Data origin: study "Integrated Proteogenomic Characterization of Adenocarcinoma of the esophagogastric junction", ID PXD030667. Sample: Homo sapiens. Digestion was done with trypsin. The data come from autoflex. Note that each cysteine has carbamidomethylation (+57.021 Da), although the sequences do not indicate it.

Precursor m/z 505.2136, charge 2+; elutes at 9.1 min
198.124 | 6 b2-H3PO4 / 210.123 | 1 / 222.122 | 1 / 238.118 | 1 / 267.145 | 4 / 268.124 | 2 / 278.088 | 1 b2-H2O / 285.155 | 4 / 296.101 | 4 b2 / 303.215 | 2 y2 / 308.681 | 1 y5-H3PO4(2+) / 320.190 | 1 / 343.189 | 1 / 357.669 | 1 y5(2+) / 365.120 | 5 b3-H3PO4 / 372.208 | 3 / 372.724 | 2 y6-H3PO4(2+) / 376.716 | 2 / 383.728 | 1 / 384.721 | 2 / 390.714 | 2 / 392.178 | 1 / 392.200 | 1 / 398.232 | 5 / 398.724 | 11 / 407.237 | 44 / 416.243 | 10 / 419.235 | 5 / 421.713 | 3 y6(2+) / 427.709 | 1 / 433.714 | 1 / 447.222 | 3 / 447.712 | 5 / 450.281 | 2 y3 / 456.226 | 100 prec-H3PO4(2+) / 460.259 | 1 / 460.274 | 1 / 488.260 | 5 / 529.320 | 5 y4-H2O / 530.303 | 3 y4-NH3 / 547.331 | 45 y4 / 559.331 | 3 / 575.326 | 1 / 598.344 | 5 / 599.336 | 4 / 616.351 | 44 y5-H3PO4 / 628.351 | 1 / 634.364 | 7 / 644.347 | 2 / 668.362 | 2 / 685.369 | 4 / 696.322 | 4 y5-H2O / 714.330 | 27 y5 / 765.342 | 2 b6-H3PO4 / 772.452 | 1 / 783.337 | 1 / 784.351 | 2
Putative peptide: S(+79.97)KS(+79.97)PFRK
Match probability: 99%
Mods: phosphorylation on S1 and phosphorylation on S3; Calculated mass: 1008.4195 Da; Intensity explained: 62%; Cleavages seen: 5 of 6; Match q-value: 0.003; Source protein: RNA-binding protein 39 (RBM39, Q14498); Protein's organism: Homo sapiens